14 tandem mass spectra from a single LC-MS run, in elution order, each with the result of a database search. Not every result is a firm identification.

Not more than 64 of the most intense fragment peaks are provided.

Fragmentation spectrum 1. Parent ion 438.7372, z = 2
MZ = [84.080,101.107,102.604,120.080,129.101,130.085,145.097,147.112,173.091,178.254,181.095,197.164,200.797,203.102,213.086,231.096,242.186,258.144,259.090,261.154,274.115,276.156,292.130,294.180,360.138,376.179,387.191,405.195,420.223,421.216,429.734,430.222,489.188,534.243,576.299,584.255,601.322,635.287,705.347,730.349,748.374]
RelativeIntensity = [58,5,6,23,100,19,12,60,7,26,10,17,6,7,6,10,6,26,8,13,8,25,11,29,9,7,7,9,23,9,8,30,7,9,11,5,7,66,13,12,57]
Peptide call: KLTEEEK
Match confidence: confident
Runners-up: -
Modified residues: none; Error: -0.2 ppm
Annotation:
m/z 129.10: y1-H2O
m/z 635.29: y5
m/z 147.11: y1
m/z 84.08: imm. K-NH3
m/z 748.37: y6
m/z 430.22: precursor-NH3++
m/z 258.14: y2-H2O
m/z 276.16: y2
m/z 130.09: y1-NH3
m/z 730.35: b6
m/z 231.10: internal TE
m/z 534.24: y4
m/z 360.14: internal TEE
m/z 405.20: y3
m/z 429.73: precursor-H2O++
m/z 259.09: internal EE
m/z 387.19: y3-H2O
m/z 601.32: b5
m/z 203.10: internal TE-CO
m/z 213.09: internal TE-H2O
m/z 242.19: b2
m/z 101.11: a1

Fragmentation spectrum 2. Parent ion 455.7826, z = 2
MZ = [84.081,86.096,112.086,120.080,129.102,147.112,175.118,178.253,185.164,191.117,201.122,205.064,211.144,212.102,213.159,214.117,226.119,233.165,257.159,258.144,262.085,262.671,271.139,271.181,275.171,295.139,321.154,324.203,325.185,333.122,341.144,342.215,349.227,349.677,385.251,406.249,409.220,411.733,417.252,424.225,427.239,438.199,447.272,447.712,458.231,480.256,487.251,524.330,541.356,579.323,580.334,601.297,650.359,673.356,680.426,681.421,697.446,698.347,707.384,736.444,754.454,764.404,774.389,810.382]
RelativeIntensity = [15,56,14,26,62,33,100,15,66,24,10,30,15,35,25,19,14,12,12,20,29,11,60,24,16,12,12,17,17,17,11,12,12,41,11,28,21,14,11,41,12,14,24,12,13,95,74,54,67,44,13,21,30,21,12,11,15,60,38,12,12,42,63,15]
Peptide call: VNGVPLRR
Match confidence: confident
Runners-up: -
Modified residues: none; Error: -0.2 ppm
Annotation:
m/z 175.12: y1
m/z 541.36: y4
m/z 271.14: b3
m/z 86.10: imm. L/I
m/z 524.33: y4-NH3
m/z 406.25: y7++
m/z 271.18: y4++
m/z 447.27: precursor-NH3++
m/z 214.12: b2
m/z 697.45: y6
m/z 112.09: imm. R-NH3
m/z 736.44: b7
m/z 349.23: y6++
m/z 262.67: y4-NH3++
Probable second peptide in the scan: M[+15.9949]GGAVAAYR [z=2] - b2 205.06, b3 262.09, b4 333.12, y3 409.22, y4 480.26, y5 579.32, y6 650.36, y7 707.38, y8 764.40

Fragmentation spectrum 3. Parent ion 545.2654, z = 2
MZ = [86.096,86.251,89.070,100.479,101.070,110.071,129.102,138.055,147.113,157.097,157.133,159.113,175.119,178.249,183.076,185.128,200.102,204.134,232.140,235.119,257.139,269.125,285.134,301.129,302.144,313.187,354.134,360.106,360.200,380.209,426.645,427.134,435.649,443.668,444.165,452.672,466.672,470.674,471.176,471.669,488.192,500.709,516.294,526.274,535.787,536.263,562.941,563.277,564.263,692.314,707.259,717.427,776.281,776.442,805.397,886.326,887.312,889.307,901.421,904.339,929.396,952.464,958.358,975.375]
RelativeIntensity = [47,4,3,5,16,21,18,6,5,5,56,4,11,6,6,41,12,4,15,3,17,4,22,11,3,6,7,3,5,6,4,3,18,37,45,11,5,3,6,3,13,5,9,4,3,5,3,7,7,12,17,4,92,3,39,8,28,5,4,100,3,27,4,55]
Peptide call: HFLQTC[+71.0371]NR
Match confidence: probable
Runners-up: -
Annotation:
m/z 86.10: imm. L/I
m/z 805.40: y6
m/z 952.46: y7
m/z 285.13: b2
m/z 110.07: imm. H
m/z 257.14: a2
m/z 101.07: imm. Q
m/z 692.31: y5
m/z 175.12: y1
m/z 380.21: b3-H2O
m/z 536.26: precursor-H2O++
m/z 526.27: b4

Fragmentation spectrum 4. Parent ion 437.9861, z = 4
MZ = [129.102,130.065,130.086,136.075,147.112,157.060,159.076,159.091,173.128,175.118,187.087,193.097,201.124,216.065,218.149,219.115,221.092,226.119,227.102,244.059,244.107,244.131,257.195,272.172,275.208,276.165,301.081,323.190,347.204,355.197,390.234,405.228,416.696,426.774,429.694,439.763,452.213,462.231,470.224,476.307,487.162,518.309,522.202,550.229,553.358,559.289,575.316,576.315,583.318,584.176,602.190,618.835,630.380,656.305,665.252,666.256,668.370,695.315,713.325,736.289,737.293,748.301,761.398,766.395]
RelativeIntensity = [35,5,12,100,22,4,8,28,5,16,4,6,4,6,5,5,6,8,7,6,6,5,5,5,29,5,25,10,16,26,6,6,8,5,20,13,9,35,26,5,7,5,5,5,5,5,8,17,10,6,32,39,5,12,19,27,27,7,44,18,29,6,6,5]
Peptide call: LNGEVAERPQHLVMR
Match confidence: probable
Runners-up: -
Modified residues: none; Error: +0.1 ppm
Annotation:
m/z 618.84: y10++
m/z 668.37: y11++
m/z 175.12: y1
m/z 583.32: y9++
m/z 405.23: y3
m/z 761.40: y13++
m/z 766.40: y6-NH3
m/z 518.31: y4

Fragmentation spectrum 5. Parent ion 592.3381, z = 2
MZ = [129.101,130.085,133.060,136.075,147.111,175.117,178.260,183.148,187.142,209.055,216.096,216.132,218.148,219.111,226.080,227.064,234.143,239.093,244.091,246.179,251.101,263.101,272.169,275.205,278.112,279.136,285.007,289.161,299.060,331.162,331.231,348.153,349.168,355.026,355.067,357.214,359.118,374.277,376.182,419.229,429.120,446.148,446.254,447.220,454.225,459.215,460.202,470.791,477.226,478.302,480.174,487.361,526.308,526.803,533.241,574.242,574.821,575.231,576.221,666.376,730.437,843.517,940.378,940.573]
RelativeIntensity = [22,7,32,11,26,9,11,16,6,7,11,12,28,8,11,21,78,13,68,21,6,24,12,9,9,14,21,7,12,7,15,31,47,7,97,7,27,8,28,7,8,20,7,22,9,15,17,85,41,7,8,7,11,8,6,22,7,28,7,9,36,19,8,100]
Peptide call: DQPLGADIVKK
Match confidence: confident
Runners-up: -
Modified residues: none; Error: +0.7 ppm
Annotation:
m/z 940.57: y9
m/z 470.79: y9++
m/z 244.09: b2
m/z 730.44: y7
m/z 147.11: y1
m/z 129.10: y1-H2O
m/z 227.06: b2-NH3
m/z 843.52: y8
m/z 526.31: y10-NH3++
m/z 216.10: a2
m/z 226.08: b2-H2O
m/z 454.23: b4
m/z 275.21: y2
m/z 374.28: y3
m/z 487.36: y4
m/z 357.21: y7-NH3++
m/z 130.09: y1-NH3

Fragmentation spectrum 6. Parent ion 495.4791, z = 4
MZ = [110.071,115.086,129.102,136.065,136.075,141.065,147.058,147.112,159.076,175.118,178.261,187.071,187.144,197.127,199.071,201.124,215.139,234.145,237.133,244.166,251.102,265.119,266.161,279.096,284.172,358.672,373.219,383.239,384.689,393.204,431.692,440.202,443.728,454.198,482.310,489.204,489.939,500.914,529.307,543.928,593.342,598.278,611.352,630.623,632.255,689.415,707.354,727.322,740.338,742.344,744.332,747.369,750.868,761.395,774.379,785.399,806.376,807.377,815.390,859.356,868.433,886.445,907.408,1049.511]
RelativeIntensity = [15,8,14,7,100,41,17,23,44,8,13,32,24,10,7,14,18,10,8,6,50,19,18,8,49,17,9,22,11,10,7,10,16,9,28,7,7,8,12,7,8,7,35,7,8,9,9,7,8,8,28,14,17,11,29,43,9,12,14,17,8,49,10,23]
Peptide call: ADYESHNLYTC[+71.0371]EVVHK
Match confidence: probable
Runners-up: -
Annotation:
m/z 136.08: imm. Y
m/z 251.10: internal DY-CO
m/z 284.17: y2
m/z 886.45: y7
m/z 159.08: a2
m/z 785.40: y6
m/z 611.35: y5
m/z 187.07: b2
m/z 482.31: y4
m/z 1049.51: y8
m/z 147.11: y1
m/z 383.24: y3
m/z 265.12: internal YT
m/z 266.16: y2-H2O
m/z 750.87: y12++
m/z 443.73: y7++
m/z 110.07: imm. H
m/z 129.10: y1-H2O
m/z 815.39: y13++
m/z 384.69: y6-NH3++
m/z 393.20: y6++
m/z 806.38: y13-H2O++
m/z 707.35: y11++
m/z 593.34: y5-H2O
m/z 279.10: internal DY
m/z 868.43: y7-H2O
m/z 500.91: y12+++
m/z 237.13: internal VH
m/z 543.93: y13+++
m/z 598.28: y14+++

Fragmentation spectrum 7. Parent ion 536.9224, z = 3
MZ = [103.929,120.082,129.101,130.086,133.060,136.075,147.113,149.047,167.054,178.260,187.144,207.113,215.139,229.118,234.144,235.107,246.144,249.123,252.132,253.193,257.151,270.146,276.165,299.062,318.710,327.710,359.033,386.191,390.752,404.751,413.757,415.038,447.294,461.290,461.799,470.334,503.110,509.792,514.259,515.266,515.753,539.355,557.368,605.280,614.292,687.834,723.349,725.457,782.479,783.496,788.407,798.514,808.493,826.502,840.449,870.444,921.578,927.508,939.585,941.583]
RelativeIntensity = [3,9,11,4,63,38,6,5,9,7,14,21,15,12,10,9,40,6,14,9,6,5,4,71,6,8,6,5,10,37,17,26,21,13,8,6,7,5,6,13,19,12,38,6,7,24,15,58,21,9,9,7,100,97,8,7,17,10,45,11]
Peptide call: YAFEEEHVQELSK
Match confidence: probable
Runners-up: -
Modified residues: none; Error: -0.9 ppm
Annotation:
m/z 136.08: imm. Y
m/z 687.83: y11++
m/z 207.11: a2
m/z 723.35: y12++
m/z 129.10: y1-H2O
m/z 234.14: y2
m/z 120.08: imm. F
m/z 235.11: b2
m/z 840.45: y7
m/z 614.29: y10++
m/z 605.28: y10-H2O++
m/z 147.11: y1
m/z 130.09: y1-NH3

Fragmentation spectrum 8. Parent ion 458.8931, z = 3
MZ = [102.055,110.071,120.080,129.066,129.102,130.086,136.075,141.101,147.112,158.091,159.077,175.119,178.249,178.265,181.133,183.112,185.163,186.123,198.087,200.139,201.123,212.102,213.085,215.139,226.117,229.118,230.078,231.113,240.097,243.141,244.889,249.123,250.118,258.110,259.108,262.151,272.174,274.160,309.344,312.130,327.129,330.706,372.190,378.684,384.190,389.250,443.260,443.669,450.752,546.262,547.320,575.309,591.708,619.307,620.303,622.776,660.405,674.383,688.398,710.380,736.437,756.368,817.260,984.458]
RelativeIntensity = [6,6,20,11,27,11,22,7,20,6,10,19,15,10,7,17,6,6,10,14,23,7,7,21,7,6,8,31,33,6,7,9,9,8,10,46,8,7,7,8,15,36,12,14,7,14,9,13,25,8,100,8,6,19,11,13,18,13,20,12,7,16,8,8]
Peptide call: LNYDLHEIDSR
Match confidence: confident
Runners-up: -
Modified residues: none; Error: -0.1 ppm
Annotation:
m/z 262.15: y2
m/z 136.08: imm. Y
m/z 175.12: y1
m/z 619.31: b5
m/z 756.37: b6
m/z 200.14: a2
m/z 378.68: b6++
m/z 622.78: y10-NH3++
m/z 984.46: y8
m/z 102.06: imm. E
m/z 158.09: y1-NH3
m/z 110.07: imm. H

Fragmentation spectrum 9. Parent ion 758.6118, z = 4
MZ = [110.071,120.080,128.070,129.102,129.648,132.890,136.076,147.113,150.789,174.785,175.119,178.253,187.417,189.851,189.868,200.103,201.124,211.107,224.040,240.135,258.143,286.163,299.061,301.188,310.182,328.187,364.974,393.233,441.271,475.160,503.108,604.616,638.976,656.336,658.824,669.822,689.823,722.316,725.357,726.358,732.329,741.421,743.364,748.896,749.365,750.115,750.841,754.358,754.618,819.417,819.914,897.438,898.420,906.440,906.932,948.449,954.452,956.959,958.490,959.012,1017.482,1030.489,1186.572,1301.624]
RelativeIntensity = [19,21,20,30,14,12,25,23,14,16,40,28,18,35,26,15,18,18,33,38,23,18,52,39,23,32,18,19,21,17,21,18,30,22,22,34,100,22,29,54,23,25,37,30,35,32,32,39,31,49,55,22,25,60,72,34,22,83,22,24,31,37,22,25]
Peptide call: EKWQQGNTFTC[+71.0371]SVLHEGLHNHHTEK
Match confidence: probable
Runners-up: -
Annotation:
m/z 956.96: y16++
m/z 906.93: b15-H2O++
m/z 906.44: y15++
m/z 819.91: y14++ isotope
m/z 726.36: y12++
m/z 819.42: y14++
m/z 754.36: precursor-NH3++++
m/z 240.14: b2-H2O
m/z 1030.49: y17++
m/z 948.45: y16-NH3++
m/z 669.82: y11++
m/z 129.10: y1-H2O
m/z 147.11: y1
m/z 258.14: b2
m/z 732.33: b12-H2O++
m/z 954.45: b8-H2O
m/z 897.44: y15-H2O++
m/z 120.08: imm. F
m/z 110.07: imm. H
m/z 604.62: y15+++

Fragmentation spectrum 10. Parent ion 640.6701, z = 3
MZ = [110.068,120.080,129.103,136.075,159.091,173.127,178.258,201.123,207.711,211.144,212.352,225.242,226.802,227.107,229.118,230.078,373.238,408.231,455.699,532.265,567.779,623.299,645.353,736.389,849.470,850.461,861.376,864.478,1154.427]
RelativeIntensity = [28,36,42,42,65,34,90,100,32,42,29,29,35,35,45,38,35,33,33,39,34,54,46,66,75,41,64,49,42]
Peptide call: LSSEDKSNPLLLEFAEK
Match confidence: probable
Runners-up: -
Modified residues: none; Error: -0.2 ppm
Annotation:
m/z 201.12: b2
m/z 849.47: y7
m/z 736.39: y6
m/z 623.30: y5
m/z 129.10: y1-H2O
m/z 120.08: imm. F
m/z 173.13: a2

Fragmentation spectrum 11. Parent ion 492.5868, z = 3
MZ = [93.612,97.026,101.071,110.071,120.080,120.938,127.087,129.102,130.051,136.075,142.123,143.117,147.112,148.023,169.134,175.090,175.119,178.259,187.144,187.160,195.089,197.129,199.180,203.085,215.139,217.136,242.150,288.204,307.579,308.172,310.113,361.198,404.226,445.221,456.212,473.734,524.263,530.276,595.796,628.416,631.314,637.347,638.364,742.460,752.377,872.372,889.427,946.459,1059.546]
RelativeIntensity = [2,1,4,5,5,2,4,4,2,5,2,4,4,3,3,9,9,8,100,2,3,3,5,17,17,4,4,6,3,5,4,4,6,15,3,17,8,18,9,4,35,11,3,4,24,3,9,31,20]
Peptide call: TIAMLGHDLYWR
Match confidence: confident
Runners-up: -
Modified residues: none; Error: -0.4 ppm
Annotation:
m/z 187.14: a2
m/z 631.31: y10++
m/z 946.46: y7
m/z 752.38: y5
m/z 1059.55: y8
m/z 530.28: y8++
m/z 215.14: b2
m/z 473.73: y7++
m/z 203.09: internal AM
m/z 445.22: y6++
m/z 637.35: y4
m/z 175.09: internal AM-CO
m/z 889.43: y6
m/z 595.80: y9++
m/z 175.12: y1
m/z 524.26: y3
m/z 110.07: imm. H
m/z 308.17: internal LGH
m/z 136.08: imm. Y
m/z 361.20: y2
m/z 197.13: b2-H2O
m/z 195.09: internal GH

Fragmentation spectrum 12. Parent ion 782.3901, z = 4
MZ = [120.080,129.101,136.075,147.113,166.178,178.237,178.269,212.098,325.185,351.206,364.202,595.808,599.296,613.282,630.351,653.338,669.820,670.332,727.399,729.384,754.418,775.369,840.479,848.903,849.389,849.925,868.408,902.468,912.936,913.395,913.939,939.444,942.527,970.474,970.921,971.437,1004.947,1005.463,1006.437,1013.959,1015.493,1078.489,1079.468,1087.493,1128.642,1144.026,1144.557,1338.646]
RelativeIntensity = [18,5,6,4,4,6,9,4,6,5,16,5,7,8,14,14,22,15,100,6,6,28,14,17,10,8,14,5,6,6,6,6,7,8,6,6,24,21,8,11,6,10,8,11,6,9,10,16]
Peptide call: TNERDEIHTELPNFQDSFLIPPGVETK
Match confidence: probable
Runners-up: -
Modified residues: none; Error: +0.2 ppm
Annotation:
m/z 727.40: y7
m/z 775.37: b13++
m/z 1004.95: b17-H2O++
m/z 669.82: b11++
m/z 1005.46: b17-NH3++
m/z 120.08: imm. F
m/z 848.90: b14++
m/z 364.20: y7++
m/z 1338.65: b11
m/z 630.35: y6
m/z 840.48: y8
m/z 1087.49: b18++
m/z 1013.96: b17++
m/z 1078.49: b9-H2O
m/z 1144.03: b19++
m/z 613.28: b10++
m/z 1079.47: b9-NH3
m/z 912.94: b15++
m/z 325.19: internal LPN
m/z 351.21: internal PPGV
m/z 129.10: y1-H2O
m/z 147.11: y1

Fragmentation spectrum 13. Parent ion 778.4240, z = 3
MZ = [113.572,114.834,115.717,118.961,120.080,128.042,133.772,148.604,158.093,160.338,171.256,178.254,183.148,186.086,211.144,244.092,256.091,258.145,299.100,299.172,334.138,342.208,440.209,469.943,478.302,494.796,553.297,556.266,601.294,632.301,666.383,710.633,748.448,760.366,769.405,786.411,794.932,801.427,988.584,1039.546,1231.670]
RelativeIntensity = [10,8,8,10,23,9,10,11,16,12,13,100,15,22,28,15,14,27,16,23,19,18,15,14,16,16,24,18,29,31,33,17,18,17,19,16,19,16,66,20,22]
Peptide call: NAIDFAIPLFNEPQTALLFAK
Match confidence: probable
Runners-up: -
Modified residues: none; Error: +1.5 ppm
Annotation:
m/z 988.58: y9
m/z 632.30: b6
m/z 601.29: internal PLFNE
m/z 120.08: imm. F
m/z 299.17: b3
m/z 186.09: b2
m/z 1231.67: y11
m/z 794.93: y14++
m/z 334.14: internal DFA
m/z 494.80: y9++
m/z 478.30: y4
m/z 158.09: a2

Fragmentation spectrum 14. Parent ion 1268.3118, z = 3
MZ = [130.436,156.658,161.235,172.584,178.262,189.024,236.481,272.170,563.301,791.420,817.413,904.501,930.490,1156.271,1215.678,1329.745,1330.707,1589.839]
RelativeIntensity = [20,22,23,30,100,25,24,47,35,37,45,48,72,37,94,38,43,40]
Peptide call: LLSDLM[+15.9949]QLPNMAWDTIVEQSTANPTLLLDSETVK
Match confidence: possible
Runners-up: -
Annotation:
m/z 1215.68: y11
m/z 930.49: b8
m/z 904.50: y8
m/z 817.41: b7
m/z 1329.75: y12
m/z 791.42: y7
m/z 563.30: y5

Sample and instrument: Recorded for this sample: organism: Saccharomyces cerevisiae. Protein digestion was performed with trypsin. Fragmented using HCD.